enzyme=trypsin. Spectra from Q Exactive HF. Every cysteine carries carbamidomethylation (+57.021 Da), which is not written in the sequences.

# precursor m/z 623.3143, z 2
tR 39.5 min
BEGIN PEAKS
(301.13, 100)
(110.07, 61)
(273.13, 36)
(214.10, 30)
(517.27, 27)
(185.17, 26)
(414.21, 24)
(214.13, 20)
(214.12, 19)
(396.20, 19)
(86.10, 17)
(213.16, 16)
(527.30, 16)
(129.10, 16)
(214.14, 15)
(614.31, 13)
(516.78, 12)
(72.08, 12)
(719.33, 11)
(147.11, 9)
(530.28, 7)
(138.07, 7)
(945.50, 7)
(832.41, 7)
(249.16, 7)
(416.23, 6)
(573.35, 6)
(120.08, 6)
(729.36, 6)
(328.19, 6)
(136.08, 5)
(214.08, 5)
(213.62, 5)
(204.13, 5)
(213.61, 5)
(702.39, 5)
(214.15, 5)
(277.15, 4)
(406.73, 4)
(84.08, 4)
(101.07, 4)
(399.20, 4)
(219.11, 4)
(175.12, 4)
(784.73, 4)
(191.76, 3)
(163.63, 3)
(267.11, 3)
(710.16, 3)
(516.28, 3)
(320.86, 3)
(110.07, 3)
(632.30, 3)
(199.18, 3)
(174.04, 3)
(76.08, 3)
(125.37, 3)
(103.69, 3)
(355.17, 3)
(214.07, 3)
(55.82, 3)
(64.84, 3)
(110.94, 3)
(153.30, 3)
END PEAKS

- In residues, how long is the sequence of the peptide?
  11 residues.

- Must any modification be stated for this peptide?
  No, there is none to report.

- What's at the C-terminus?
  Arginine (R)

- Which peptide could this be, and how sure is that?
  HYLISDTPGSR
Chance of being right: 99%

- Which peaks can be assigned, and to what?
  86.10	imm L/I
110.07	imm H
136.08	imm Y
175.12	y1
249.16	YL-CO internal
273.13	a2
277.15	YL internal
301.13	b2
396.20	b3-H2O
399.20	y4-NH3
414.21	b3
416.23	y4
517.27	y5
527.30	b4
614.31	parent-H2O^2
632.30	y6
719.33	y7
729.36	b6
832.41	y8
945.50	y9